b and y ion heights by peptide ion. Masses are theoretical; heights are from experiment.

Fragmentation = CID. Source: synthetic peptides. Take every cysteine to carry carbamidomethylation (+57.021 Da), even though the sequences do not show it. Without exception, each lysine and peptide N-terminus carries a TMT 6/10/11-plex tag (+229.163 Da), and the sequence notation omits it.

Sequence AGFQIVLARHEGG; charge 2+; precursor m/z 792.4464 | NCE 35
301.207 8 b1
358.229 7 b2
399.162 11 y4
476.272 6 y9^2
505.297 10 b3
540.301 3 y10^2
555.263 10 y5
593.369 21 b9^2
613.836 2 y11^2
626.300 14 y6
633.356 28 b4
642.346 4 y12^2
661.898 36 b10^2
726.420 100 b11^2
739.385 21 y7
746.440 32 b5
754.930 56 b12^2
838.453 23 y8
845.508 29 b6
951.537 14 y9
958.592 20 b7
1029.629 15 b8
1079.596 13 y10
1185.731 8 b9
1226.664 5 y11
1283.686 17 y12

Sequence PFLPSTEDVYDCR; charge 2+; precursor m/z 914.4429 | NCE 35
335.150 52 y2
450.177 2 y3
474.291 42 b2
587.375 64 b3
613.240 3 y4
684.428 2 b4
712.308 57 y5
771.460 4 b5
827.335 10 y6
872.508 3 b6
956.378 2 y7
1001.551 10 b7
1057.426 3 y8
1116.578 60 b8
1144.458 4 y9
1215.646 12 b9
1241.510 100 y10
1354.594 10 y11
1378.709 6 b10
1493.736 73 b11
1501.663 4 y12
1653.767 4 b12

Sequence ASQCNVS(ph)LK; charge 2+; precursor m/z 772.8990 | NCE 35
301.207 4 b1
376.276 23 y1
388.239 2 b2
435.238 2 y5^2
489.360 29 y2
515.254 3 y6^2
516.298 5 b3
579.283 3 y7^2
622.799 1 y8^2
656.358 8 y3
676.329 6 b4
755.427 100 y4
790.372 5 b5
869.469 2 y5
889.440 15 b6
1029.500 3 y6
1056.438 2 b7
1169.522 5 b8
1244.591 2 y8

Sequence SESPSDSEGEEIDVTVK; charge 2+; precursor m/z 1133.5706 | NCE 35
376.276 16 y1
446.245 16 b2
475.344 9 y2
533.277 17 b3
576.392 20 y3
674.364 2 y10^2
675.460 45 y4
717.362 4 b5
790.487 14 y5
832.389 100 b6
903.571 11 y6
919.421 6 b7
1032.614 12 y7
1048.463 20 b8
1105.485 4 b9
1161.656 2 y8
1218.678 22 y9
1234.527 12 b10
1347.720 3 y10
1363.570 13 b11
1434.753 65 y11
1476.654 8 b12
1549.779 3 y12
1591.681 37 b13
1636.812 2 y13
1690.749 9 b14
1733.864 13 y14
1791.797 4 b15
1820.896 7 y15
1890.865 6 b16
1949.939 1 y16

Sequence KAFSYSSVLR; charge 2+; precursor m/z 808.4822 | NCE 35
288.203 4 y2
387.271 4 y3
406.219 2 y7^2
474.303 10 y4
528.318 10 b5^2
561.336 21 y5
571.834 35 b6^2
587.428 79 b1
615.350 75 b7^2
658.465 33 b2
664.884 96 b8^2
721.426 79 b9^2
724.399 17 y6
892.566 8 b4
958.499 38 y8
1029.536 100 y9
1055.629 17 b5
1142.661 17 b6
1229.693 21 b7
1328.761 35 b8
1441.846 71 b9

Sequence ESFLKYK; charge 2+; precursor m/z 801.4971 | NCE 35
359.213 19 b1
376.276 27 y1
446.245 13 b2
505.344 5 y4^2
532.331 15 b5^2
539.339 45 y2
578.878 10 y5^2
593.313 25 b3
613.863 15 b6^2
622.394 100 y6^2
706.397 24 b4
896.597 44 y3
1009.681 27 y4
1063.655 46 b5
1156.749 17 y5
1226.719 23 b6
1243.781 44 y6

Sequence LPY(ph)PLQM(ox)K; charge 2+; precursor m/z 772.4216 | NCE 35
343.254 78 b1
376.276 5 y1
523.311 3 y2
601.298 23 y7^2
651.370 2 y3
683.337 5 b3
764.454 2 y4
861.507 11 y5
893.474 2 b5
1021.532 3 b6
1104.536 12 y6
1168.568 3 b7
1201.589 100 y7

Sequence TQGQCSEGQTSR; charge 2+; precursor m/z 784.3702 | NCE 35
262.151 1 y2
331.218 17 b1
363.199 5 y3
459.276 25 b2
491.257 5 y4
516.298 7 b3
548.279 81 y5
644.357 37 b4
677.321 10 y6
764.353 19 y7
804.387 25 b5
891.419 21 b6
924.384 23 y8
1020.462 100 b7
1052.443 2 y9
1077.483 17 b8
1109.464 43 y10
1205.542 32 b9
1237.523 20 y11
1306.589 10 b10
1393.622 20 b11

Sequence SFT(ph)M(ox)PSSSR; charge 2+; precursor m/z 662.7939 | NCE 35
262.151 2 y2
317.202 5 b1
349.183 3 y3
436.215 3 y4
464.271 7 b2
504.696 1 y8^2
533.268 82 y5
645.285 40 b3
680.303 100 y6
792.320 17 b4
861.317 2 y7
976.405 1 b6
1008.386 1 y8
1150.469 2 b8

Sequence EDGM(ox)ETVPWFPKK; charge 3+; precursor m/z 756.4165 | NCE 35
359.213 5 b1
376.276 7 y1
415.797 24 y3^2
474.240 17 b2
489.331 22 y4^2
531.261 2 b3
582.371 2 y5^2
630.897 100 y6^2
678.297 5 b4
680.431 6 y7^2
730.955 4 y8^2
733.534 3 y2
795.476 2 y9^2
807.339 4 b5
830.586 30 y3
897.505 13 y11^2
908.387 5 b6
946.487 3 b12^2
955.018 3 y12^2
977.655 9 y4
1007.455 27 b7
1104.508 1 b8
1163.734 2 y5
1260.787 15 y6
1290.587 3 b9
1437.656 3 b10

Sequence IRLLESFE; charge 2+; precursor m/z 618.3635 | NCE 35
295.129 22 y2
343.254 9 b1
363.265 17 b4^2
382.161 4 y3
427.787 100 b5^2
447.240 2 y7^2
471.303 80 b6^2
499.355 12 b2
511.203 4 y4
544.837 79 b7^2
612.439 6 b3
725.523 13 b4
737.372 2 y6
854.566 29 b5
893.473 12 y7
941.598 26 b6
1088.667 13 b7

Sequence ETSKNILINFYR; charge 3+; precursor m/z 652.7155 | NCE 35
338.182 3 y2
359.213 12 b1
452.779 15 b4^2
460.260 4 b2
485.251 5 y3
509.800 54 b5^2
547.292 2 b3
566.342 84 b6^2
599.294 14 y4
622.884 100 b7^2
679.426 58 b8^2
705.427 4 y9^2
712.378 16 y5
736.448 57 b9^2
748.943 8 y10^2
799.467 43 y11^2
809.982 30 b10^2
825.462 23 y6
891.514 46 b11^2
904.550 1 b4
938.546 6 y7
1018.593 1 b5
1052.589 7 y8
1131.677 1 b6
1244.761 1 b7

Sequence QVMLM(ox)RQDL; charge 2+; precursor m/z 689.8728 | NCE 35
247.129 1 y2
358.229 21 b1
457.297 18 b2
502.783 15 b6^2
531.289 6 y4
566.812 10 b7^2
588.338 18 b3
624.326 100 b8^2
678.324 1 y5
701.422 21 b4
791.408 4 y6
848.457 9 b5
922.448 10 y7
1004.558 1 b6
1021.517 12 y8
1132.617 3 b7

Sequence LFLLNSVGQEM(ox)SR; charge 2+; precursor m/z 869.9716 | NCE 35
343.254 67 b1
490.323 67 b2
603.407 100 b3
716.491 100 b4
723.309 33 y6
830.534 67 b5
917.566 33 b6
1016.634 67 b7
1023.452 67 y9
1073.656 33 b8
1136.536 33 y10
1249.620 33 y11
1330.757 33 b10
1396.689 33 y12